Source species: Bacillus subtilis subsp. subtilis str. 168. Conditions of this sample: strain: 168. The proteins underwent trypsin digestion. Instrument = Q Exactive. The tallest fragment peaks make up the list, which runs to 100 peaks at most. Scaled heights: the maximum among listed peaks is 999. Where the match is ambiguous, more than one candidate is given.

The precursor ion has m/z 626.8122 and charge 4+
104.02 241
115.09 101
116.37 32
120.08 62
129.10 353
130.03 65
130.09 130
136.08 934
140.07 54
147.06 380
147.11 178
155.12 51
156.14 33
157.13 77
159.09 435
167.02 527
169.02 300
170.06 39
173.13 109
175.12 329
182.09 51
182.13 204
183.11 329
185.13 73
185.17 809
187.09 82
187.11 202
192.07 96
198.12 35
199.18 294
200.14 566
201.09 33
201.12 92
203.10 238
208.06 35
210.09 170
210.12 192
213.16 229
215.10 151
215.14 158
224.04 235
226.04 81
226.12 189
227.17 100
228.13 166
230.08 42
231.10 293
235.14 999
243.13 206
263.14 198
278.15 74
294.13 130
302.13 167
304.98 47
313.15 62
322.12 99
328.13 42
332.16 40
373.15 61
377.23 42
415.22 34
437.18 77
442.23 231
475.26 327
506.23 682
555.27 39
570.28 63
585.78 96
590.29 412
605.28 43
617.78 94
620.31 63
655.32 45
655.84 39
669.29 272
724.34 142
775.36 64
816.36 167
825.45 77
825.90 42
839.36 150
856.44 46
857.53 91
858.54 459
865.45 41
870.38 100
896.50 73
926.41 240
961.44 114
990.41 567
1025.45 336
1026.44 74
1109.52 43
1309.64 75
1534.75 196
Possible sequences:
1. LVTEALDNNPQSIEDFKN(deam)GKDR, 0.90
Modified residues: deamidation on N18
Mass error: +0.3 ppm
Explained intensity: 18%
Bonds covered: 9 of 21
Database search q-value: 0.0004
Protein match: Aspartyl/glutamyl-tRNA(Asn/Gln) amidotransferase subunit B (gatB, O30509)
Residues: 422-443
Organism: Bacillus subtilis
Precursor neutral mass: 2503.220 Da
Ions assigned: 120.08 = immonium F, 159.09 = y4(3+), 175.12 = y1, 185.17 = a2, 213.16 = b2, 475.26 = y4, 555.27 = y9(2+), 590.29 = y5, 655.32 = y11(2+), 856.44 = b8, 865.45 = y7, 1109.52 = y9, 1309.64 = y11, 1534.75 = y13